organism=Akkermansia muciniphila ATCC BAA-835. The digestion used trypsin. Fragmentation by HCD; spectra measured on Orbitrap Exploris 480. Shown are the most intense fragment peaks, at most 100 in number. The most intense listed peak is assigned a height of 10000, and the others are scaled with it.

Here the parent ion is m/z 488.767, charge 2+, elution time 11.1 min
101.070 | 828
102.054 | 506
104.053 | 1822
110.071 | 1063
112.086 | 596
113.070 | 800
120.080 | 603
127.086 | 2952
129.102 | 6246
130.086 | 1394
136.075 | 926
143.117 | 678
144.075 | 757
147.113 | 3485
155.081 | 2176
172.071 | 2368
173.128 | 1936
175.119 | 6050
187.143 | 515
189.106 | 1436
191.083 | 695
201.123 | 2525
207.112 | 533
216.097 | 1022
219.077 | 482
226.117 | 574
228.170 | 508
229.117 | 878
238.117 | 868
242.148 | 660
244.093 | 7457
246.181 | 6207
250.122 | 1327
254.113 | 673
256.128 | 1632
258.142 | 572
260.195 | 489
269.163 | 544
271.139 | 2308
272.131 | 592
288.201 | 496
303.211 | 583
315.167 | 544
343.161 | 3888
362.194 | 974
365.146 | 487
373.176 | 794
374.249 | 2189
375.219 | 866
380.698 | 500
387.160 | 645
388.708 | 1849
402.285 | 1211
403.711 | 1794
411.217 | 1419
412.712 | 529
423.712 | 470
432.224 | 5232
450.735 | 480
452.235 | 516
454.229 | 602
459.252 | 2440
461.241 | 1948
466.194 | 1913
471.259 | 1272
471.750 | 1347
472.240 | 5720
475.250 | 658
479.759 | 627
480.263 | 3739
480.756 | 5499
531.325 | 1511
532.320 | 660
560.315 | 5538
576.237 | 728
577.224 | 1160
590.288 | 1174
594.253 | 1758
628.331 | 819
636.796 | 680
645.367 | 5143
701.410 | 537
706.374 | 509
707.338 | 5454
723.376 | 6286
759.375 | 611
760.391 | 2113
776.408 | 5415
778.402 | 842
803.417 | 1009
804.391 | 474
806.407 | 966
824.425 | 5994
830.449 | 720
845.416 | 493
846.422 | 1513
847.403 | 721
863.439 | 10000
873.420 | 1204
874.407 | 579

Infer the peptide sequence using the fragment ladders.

With a charge of 2+, the precursor at m/z 488.767 amounts to 975.519 Da as a neutral molecule.

Reading from the C-terminal end, the y series starts at water plus a proton (19.018):
y1 175.119: +156.101 = R
y2 303.211: +128.092 = K
y3 402.285: +99.074 = V
y4 531.325: +129.040 = E
y5 645.367: +114.042 = N
y6 776.408: +131.041 = M
y7 863.439: +87.031 = S
Beyond the last y ion, up to the whole peptide (MH+): 113.09 = L/I

ISMNEVKR is the matched peptide, and its calculated mass is 975.517 Da. The mass differences alone cannot distinguish L from I.

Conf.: confident
Annotation:
175.119,y1 +R
303.211,y2 +K
402.285,y3 +V
531.325,y4 +E
645.367,y5 +N
776.408,y6 +M
388.708,y6^2+
863.439,y7 +S
432.224,y7^2+
201.123,b2 +IS
759.375,y6-NH3
423.712,y7-NH3^2+
173.128,a2
479.759,p-H2O^2+
343.161,internal NEV
471.259,internal NEVK
102.054,imm(E)
104.053,imm(M)
112.086,imm(R-NH3)